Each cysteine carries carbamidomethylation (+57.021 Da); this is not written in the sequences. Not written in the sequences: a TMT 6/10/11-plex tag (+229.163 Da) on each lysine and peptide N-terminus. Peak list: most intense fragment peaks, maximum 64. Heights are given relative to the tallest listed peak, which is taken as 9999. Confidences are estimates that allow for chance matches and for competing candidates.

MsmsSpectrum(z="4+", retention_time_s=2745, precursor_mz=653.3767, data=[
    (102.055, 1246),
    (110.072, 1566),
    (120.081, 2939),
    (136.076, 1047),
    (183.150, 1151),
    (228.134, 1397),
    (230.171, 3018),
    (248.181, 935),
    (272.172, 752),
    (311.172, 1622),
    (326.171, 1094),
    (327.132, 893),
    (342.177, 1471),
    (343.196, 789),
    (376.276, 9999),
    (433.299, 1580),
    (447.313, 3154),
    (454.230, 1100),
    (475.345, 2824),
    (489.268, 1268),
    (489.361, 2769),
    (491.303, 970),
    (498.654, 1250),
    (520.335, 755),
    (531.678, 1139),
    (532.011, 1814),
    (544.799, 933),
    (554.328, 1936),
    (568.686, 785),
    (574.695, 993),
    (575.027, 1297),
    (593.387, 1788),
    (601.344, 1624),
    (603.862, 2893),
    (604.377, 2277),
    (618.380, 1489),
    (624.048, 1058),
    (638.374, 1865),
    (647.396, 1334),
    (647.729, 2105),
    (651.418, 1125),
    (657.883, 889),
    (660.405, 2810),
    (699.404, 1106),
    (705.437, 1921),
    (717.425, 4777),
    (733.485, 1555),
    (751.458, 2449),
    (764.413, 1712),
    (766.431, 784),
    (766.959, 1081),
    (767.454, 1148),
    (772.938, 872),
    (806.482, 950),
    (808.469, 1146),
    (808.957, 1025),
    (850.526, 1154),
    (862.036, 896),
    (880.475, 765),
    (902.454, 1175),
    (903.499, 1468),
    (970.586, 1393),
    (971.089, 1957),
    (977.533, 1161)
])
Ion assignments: immonium E (102.06); immonium F (120.08); immonium Y (136.08); cleaved tag (230.17); PND internal (327.13); y1 (376.28); y2 (447.31); y7++ (489.27); b5++ (554.33); b6++ (603.86); b7++ (660.41); b8++ (717.43); y5 (766.43); b9++ (766.96); b9++ 13C (767.45); y6 (880.48); y7 (977.53)
Best hit: KVYEEVLNVTPNDGFAK
Reliability: near certain
Modifications: only the fixed ones
Calculated monoisotopic mass: 2609.4673 Da
Precursor error: +4.0 ppm
Bond coverage: 10 of 16
Observed mass: 2609.478 Da
Residues whose order the peaks leave open: K1-E5, D13-F15

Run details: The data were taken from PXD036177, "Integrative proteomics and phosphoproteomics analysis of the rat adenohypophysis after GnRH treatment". organism=Rattus norvegicus. Recorded for this sample: material: adenohypophysis; multiplexed conditions: negative control and GnRH (gonadorelin) treated. Protein cleavage by trypsin. The fragmentation method was HCD, and the measurements were made on Q Exactive HF.